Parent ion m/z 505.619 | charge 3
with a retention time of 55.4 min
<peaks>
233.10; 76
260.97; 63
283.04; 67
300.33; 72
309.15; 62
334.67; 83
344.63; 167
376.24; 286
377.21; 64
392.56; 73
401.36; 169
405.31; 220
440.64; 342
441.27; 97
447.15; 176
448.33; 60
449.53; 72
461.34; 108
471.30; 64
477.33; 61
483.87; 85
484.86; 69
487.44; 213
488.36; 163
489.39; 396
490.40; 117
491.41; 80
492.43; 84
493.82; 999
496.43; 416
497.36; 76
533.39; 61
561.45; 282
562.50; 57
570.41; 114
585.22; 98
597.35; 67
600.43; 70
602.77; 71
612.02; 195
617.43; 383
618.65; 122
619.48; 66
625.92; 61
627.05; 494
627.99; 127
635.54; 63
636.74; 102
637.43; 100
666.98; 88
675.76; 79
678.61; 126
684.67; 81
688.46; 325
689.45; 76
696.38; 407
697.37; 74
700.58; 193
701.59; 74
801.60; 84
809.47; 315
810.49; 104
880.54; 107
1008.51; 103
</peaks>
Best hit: EIDKEVLAQLTQK
Probability correct: 99%
Modifications: none
Formula: C66H115N17O23
Theoretical neutral mass: 1513.8352 Da
Matched intensity: 43%
Protein: tetrahydrofolate synthase (SAMN02745229_01951, A0A1M5Z306)
Taxon: Butyrivibrio fibrisolvens
Stretches of unproven order: E1-I2, D3-V6, T11-K13
Matched peaks: 376.24 (y3); 489.39 (y4); 617.43 (y5); 688.46 (y6); 344.63 (y6^2+); 801.60 (y7); 401.36 (y7^2+); 636.74 (y11^2+); 471.30 (y4-H2O); 600.43 (y5-NH3); 597.35 (b5-H2O); 696.38 (b6-H2O); 809.47 (b7-H2O); 405.31 (b7-H2O^2+); 880.54 (b8-H2O); 561.45 (b10-H2O^2+); 612.02 (b11-H2O^2+); 570.41 (b10^2+ or y10-H2O^2+); 377.21 (y3 M+1); 490.40 (y4 M+1); 689.45 (y6 M+1); 697.37 (b6-H2O M+1); 810.49 (b7-H2O M+1)

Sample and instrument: Sample details: medium: YCFA medium. Proteins were subjected to digestion with trypsin. Fragmentation | CID. Fragment tolerance: 0.5 m/z.